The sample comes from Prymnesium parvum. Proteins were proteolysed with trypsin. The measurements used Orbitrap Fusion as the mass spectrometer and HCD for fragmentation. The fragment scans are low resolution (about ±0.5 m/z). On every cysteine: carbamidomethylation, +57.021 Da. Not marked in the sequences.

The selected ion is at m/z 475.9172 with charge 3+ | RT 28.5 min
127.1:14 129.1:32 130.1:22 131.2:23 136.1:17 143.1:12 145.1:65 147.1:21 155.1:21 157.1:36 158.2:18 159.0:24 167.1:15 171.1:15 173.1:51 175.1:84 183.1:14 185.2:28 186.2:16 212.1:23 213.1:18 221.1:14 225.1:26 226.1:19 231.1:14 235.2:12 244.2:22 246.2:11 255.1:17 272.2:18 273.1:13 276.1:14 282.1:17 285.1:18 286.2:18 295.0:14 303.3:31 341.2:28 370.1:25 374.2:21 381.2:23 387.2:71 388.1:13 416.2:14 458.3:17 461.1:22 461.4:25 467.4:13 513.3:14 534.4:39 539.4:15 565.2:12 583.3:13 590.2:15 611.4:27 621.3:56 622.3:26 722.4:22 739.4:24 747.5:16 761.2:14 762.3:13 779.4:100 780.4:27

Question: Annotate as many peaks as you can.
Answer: 175.1 (y1 +R); 272.2 (y2 +P); 565.2 (y5 +VPP); 739.4 (y7 +SS); 534.4 (y11^2); 244.2 (b5^2); 157.1 (y1-H2O); 341.2 (b3-H2O); 129.1 (a1)

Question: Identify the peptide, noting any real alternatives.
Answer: RTTAGEASSVPPPR (prob. 0.98)

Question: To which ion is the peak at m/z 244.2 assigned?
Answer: The peak at m/z 244.2 is the ion b5^2, which here means the first 5 residues (RTTAG), charge 2+.

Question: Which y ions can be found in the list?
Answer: y1, y2, y5, y7 and y11.

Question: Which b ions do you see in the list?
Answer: b5.